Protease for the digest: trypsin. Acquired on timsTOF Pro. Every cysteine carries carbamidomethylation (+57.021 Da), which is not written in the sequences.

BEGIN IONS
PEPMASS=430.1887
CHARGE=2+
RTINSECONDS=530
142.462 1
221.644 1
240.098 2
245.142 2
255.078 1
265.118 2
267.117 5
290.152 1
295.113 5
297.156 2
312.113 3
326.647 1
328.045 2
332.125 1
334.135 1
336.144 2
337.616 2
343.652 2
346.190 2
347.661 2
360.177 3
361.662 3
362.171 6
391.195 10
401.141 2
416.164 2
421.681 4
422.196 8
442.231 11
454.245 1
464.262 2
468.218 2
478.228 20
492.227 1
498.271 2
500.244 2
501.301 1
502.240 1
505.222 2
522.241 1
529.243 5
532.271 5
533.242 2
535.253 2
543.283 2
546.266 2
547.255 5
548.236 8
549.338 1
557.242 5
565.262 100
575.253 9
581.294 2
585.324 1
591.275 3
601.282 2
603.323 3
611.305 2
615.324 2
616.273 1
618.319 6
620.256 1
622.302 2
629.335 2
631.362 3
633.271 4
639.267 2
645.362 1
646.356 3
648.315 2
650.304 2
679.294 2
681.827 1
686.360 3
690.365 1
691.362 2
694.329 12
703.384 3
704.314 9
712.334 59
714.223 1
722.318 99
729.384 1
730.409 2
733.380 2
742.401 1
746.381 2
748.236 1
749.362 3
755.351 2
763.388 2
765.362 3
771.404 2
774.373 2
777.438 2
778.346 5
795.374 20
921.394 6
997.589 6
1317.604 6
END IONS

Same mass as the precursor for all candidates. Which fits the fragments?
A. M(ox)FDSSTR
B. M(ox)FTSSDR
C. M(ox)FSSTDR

Best fit: C
How many b and y ions does each candidate match? 3 for A, 3 for B and 5 for C.

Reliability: very strong
Identified fragments:
267.117: a2
295.113: b2
347.661: y6-H2O++
391.195: y3
478.228: y4
547.255: y5-H2O
548.236: y5-NH3
565.262: y5
712.334: y6